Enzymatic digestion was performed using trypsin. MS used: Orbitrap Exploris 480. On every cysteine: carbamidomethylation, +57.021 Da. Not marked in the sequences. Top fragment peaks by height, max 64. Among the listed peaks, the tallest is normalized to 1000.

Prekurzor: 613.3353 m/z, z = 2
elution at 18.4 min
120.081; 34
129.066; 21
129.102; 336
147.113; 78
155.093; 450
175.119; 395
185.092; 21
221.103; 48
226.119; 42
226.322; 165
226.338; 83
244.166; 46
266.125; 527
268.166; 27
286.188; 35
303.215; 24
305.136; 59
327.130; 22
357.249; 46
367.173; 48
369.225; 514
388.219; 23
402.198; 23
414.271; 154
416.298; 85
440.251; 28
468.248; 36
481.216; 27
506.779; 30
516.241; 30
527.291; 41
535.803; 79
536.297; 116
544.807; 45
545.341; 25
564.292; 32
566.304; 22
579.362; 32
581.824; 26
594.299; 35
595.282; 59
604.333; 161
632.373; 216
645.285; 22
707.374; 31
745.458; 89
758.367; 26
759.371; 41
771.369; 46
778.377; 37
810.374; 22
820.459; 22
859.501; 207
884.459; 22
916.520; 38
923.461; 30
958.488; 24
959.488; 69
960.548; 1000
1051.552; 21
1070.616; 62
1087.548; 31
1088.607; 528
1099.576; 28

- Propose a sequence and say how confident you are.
  HQTNISELKR
Confidence: very strong

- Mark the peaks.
  y1	175.12
y2	303.22
y3	416.30
y4	545.34
y5	632.37
y6	745.46
y7	859.50
y8	960.55
y9	1088.61
y9^2	544.81
b2	266.13
b3	367.17
b4	481.22
b5	594.30
b7	810.37
b8	923.46
b9	1051.55
y2-NH3	286.19
y9-H2O^2	535.80
y9-NH3^2	536.30
a5	566.30
p-H2O^2	604.33

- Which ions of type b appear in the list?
  b2, b3, b4, b5, b7, b8 and b9.

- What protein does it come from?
  Erythrocyte membrane protein band 4.1-like 3 (Epb41l3, A6KF70), residues 747 to 756 (other genes whose proteins hold it: 2).

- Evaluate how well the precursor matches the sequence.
  The calculated m/z is 613.3360, so the error is -1.2 ppm.

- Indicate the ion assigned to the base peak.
  The signal at m/z 960.548 corresponds to y8, namely the last 8 residues (TNISELKR), charge 1+.